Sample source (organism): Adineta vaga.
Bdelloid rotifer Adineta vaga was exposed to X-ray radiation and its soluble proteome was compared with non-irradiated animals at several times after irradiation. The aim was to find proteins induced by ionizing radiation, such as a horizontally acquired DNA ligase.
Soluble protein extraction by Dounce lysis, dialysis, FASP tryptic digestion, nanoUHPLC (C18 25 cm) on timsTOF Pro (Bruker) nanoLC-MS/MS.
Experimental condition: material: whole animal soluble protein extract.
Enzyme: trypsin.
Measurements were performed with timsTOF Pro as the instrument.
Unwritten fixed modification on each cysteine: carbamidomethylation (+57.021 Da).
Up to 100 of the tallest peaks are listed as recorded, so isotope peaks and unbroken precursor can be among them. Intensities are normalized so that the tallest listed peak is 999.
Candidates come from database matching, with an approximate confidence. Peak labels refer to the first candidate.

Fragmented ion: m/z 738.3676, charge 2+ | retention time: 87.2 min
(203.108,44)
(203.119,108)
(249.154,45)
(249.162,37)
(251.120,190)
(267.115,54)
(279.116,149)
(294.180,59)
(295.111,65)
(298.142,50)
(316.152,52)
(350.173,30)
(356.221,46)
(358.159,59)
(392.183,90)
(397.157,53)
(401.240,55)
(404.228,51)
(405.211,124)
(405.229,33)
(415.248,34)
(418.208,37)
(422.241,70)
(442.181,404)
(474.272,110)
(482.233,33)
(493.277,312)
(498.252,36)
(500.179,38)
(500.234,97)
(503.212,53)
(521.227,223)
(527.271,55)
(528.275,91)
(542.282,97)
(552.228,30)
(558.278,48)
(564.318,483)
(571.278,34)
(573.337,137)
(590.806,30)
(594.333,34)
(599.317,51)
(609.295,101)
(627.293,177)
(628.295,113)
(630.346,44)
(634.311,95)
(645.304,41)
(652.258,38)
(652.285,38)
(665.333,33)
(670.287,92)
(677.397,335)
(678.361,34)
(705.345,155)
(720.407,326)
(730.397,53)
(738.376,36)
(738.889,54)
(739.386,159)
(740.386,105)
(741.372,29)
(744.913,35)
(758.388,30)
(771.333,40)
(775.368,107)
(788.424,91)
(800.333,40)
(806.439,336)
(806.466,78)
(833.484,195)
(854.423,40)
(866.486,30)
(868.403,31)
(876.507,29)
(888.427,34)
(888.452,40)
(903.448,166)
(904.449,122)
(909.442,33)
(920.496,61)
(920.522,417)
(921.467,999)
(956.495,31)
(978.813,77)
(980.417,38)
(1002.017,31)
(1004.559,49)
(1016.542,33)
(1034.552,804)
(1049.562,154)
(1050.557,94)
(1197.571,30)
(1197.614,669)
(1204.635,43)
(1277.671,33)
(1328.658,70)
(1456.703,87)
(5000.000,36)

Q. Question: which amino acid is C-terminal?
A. K, lysine.

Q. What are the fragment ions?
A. a_2 = 251.120 | int MY-CO = 267.115 | b_2 = 279.116 | y_2 = 294.180 | int MY = 295.111 | int LDE = 358.159 | int YLD = 392.183 | y_3-H2O = 404.228 | y_3-NH3 = 405.211 | int AAQF = 418.208 | y_3 = 422.241 | b_3 = 442.181 | y_4 = 493.277 | int YLDE = 521.227 | y_5 = 564.318 | y_10-NH3 2+ = 590.806 | y_10 2+ = 599.317 | b_5-H2O = 652.285 | b_5 = 670.287 | y_6 = 677.397 | y_7-H2O = 788.424 | y_7 = 806.439 | y_8-H2O = 903.448 | y_8-H2O 13C = 904.449 | y_8 = 921.467 | y_9-H2O = 1016.542 | y_9 = 1034.552 | y_10 = 1197.614 | y_11 = 1328.658

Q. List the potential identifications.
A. FMYLDELAAQFK - 99%